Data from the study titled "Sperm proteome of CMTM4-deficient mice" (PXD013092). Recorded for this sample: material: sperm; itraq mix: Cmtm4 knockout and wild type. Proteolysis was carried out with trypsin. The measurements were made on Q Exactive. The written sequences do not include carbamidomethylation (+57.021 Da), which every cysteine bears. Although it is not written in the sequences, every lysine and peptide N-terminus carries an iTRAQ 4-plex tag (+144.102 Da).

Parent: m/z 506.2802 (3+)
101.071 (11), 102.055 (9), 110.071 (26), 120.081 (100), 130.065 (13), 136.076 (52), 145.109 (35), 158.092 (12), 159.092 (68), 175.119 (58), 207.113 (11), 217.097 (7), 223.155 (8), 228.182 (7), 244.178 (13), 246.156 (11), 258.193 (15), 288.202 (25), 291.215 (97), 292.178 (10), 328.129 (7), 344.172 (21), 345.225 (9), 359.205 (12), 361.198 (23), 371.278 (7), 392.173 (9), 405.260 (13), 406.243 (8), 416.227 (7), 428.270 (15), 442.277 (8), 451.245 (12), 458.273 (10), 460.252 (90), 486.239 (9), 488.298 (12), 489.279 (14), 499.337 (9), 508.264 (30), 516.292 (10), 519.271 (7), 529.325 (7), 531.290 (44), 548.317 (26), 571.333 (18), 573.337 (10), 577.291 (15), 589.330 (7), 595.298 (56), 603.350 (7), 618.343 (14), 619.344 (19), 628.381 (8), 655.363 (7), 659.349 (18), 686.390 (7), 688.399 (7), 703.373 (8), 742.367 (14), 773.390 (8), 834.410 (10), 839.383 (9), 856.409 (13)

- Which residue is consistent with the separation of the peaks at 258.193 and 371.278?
  Spacing 113.085 -> leucine or isoleucine (L/I), residue mass 113.084.

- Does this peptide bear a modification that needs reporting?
  None to report.

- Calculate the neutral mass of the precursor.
  Subtract 1.00728 from the m/z and multiply the result by 3: 1515.819 Da.

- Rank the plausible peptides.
  LIQEWNSVDLR
Confidence: almost certain

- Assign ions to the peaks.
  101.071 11 imm Q
102.055 9 imm E
110.071 26 ?
120.081 100 ?
130.065 13 ?
136.076 52 ?
145.109 35 intact tag
158.092 12 y_1-17
159.092 68 imm W
175.119 58 y_1
207.113 11 ?
217.097 7 ?
223.155 8 ?
228.182 7 ?
244.178 13 ?
246.156 11 ?
258.193 15 b_1
288.202 25 y_2
291.215 97 ?
292.178 10 ?
328.129 7 ?
344.172 21 ?
345.225 9 ?
359.205 12 ?
361.198 23 ?
371.278 7 b_2
392.173 9 ?
405.260 13 ?
406.243 8 ?
416.227 7 ?
428.270 15 ?
442.277 8 ?
451.245 12 ?
458.273 10 ?
460.252 90 ?
486.239 9 ?
488.298 12 ?
489.279 14 ?
499.337 9 b_3
508.264 30 ?
516.292 10 ?
519.271 7 ?
529.325 7 ?
531.290 44 ?
548.317 26 ?
571.333 18 ?
573.337 10 ?
577.291 15 ?
589.330 7 y_5
595.298 56 ?
603.350 7 ?
618.343 14 ?
619.344 19 ?
628.381 8 b_4
655.363 7 ?
659.349 18 ?
686.390 7 ?
688.399 7 ?
703.373 8 y_6
742.367 14 ?
773.390 8 ?
834.410 10 ?
839.383 9 ?
856.409 13 ?

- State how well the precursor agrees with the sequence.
  The calculated m/z equals 506.2795; accordingly, the error equals +1.3 ppm.